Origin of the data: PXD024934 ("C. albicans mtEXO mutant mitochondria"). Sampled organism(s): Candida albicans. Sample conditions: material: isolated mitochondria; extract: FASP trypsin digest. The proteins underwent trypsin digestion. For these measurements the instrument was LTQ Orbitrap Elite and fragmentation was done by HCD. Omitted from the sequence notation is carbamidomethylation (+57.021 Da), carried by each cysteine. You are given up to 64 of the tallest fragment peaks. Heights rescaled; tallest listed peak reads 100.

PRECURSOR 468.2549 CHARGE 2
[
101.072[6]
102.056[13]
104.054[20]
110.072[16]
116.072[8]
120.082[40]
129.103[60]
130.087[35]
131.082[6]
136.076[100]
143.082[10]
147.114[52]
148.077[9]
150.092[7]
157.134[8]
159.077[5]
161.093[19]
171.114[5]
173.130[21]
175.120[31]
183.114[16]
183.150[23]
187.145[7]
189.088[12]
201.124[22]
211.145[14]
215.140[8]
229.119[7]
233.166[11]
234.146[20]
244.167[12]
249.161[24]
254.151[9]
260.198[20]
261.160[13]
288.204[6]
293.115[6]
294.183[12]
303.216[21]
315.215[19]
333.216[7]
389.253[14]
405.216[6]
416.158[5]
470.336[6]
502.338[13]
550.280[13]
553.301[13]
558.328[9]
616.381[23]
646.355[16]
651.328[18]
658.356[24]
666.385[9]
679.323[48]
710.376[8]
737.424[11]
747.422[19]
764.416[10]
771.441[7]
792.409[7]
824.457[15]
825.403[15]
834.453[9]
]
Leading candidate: TSMNLTLR
Match probability: 99%
PTMs: none
Elemental formula: C38H70N12O13S
Theoretical neutral mass: 934.4906 Da
Error: +5.0 ppm
Bond coverage: 7 of 7
From protein: Isocitrate dehydrogenase [NAD] subunit 2, mitochondrial (IDH2, A0A1D8PGS5)
Protein positions: 113-120
Observed mass: 934.495 Da
Peptide ends: one end was not made by the enzyme
Ion assignments:
175.120: y1 +R
288.204: y2 +L
389.253: y3 +T
502.338: y4 +L
616.381: y5 +N
747.422: y6 +M
834.453: y7 +S
189.088: b2 +TS
416.158: b4-H2O
161.093: a2
104.054: imm. M